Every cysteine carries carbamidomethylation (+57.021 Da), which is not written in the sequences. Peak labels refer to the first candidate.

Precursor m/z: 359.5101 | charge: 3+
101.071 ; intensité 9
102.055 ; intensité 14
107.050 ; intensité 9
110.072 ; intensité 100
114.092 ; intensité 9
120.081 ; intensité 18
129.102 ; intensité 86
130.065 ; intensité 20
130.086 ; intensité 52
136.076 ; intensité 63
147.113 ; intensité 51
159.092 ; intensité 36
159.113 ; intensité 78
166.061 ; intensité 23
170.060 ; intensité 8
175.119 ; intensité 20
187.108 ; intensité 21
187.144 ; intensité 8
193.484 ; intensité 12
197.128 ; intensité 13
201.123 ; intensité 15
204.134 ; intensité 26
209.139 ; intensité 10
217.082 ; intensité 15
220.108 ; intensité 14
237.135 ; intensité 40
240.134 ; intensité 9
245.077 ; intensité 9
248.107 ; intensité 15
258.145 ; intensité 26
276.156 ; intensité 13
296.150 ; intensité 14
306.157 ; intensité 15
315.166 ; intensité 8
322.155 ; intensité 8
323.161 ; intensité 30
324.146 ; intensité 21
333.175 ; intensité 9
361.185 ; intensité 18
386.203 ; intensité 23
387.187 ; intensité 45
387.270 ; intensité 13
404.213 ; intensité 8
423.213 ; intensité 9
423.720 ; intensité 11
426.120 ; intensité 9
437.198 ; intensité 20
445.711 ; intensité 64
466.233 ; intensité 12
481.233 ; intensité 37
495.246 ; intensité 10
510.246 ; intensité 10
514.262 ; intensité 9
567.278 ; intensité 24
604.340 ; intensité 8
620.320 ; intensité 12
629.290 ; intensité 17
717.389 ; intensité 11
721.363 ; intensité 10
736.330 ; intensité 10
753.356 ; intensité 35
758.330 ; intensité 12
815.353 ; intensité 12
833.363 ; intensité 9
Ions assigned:
147.113  y1 +K
276.156  y2 +Q(deam)
404.213  y3 +Q
567.278  y4 +Y
753.356  y5 +W
445.711  y6(2+) +H
495.246  y7(2+) +V
187.108  b2 +SV
510.246  b4 +HW
129.102  y1-H2O
130.086  y1-NH3
258.145  y2-H2O
386.203  y3-H2O
387.187  y3-NH3
736.330  y5-NH3
437.198  y6-NH3(2+)
306.157  b3-H2O
159.113  a2
209.139  VH-CO internal
237.135  VH internal
296.150  HW-CO internal
324.146  HW internal
423.213  VHW internal
101.071  immonium Q
110.072  immonium H
136.076  immonium Y
159.092  immonium W
Call: SVHWYQQ(deam)K
Certainty: near certain, 98%
Modifications: deamidation on Q7; Molecular formula: C50H69N13O14; Calculated mass: 1075.5087 Da; Error: -0.2 ppm; Intensity explained: 64%; Bond coverage: 7 of 7; Protein: Immunoglobulin lambda variable 3-21 (IGLV3-21, P80748); Residues: 50-57; Organism: Homo sapiens; Order taken from the database: none

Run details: Biological source: Homo sapiens. Sample conditions: material: blood plasma; clinical group: obesity; extract: undepleted plasma digest. The proteins were cleaved with trypsin. The data were collected using HCD fragmentation.